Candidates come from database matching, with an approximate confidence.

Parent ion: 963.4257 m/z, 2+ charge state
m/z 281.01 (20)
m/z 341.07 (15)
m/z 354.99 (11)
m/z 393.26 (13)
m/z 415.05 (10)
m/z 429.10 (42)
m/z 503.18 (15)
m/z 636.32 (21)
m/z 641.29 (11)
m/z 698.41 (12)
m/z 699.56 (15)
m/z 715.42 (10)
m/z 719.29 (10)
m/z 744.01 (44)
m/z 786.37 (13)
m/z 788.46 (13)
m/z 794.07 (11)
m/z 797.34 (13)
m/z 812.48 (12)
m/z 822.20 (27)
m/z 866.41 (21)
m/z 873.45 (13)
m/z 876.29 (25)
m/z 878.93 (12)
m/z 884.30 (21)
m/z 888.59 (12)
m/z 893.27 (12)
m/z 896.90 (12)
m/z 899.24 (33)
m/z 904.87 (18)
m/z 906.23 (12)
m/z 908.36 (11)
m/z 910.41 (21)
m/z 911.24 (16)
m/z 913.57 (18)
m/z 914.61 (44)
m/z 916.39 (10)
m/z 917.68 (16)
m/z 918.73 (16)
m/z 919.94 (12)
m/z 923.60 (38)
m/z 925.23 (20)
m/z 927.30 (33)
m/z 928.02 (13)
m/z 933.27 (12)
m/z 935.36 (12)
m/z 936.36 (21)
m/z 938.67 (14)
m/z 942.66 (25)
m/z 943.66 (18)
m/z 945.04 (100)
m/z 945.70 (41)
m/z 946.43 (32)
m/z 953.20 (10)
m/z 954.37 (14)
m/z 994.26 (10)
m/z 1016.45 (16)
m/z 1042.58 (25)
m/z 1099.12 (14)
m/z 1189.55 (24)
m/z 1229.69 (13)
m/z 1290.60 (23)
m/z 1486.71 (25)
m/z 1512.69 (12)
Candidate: FM(diox)EPVTM(ox)QESGTFAFR
Chance of being right: 0.85
Modifications: dioxidation on M2 and oxidation on M7; Formula: C84H124N20O28S2; Precursor error: +1.7 ppm; Species: Homo sapiens
Fragment ions: 393.26 -> y3, 641.29 -> y5, 698.41 -> y6, 914.61 -> y8, 1042.58 -> y9, 1189.55 -> y10, 1290.60 -> y11, 1486.71 -> y13, 744.01 -> y13++, 636.32 -> b5, 884.30 -> b7, 719.29 -> b6-H2O, 866.41 -> b7-H2O, 954.37 -> precursor-H2O++

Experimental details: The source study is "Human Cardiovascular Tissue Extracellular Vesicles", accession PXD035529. Recorded for this sample: organism: Homo sapiens; material: carotid artery tissue extracellular vesicles. For digestion, trypsin was used. The instrument in this experiment was Orbitrap Fusion Lumos; ions were fragmented by CID. Expect fragment mass errors of up to 0.5 m/z.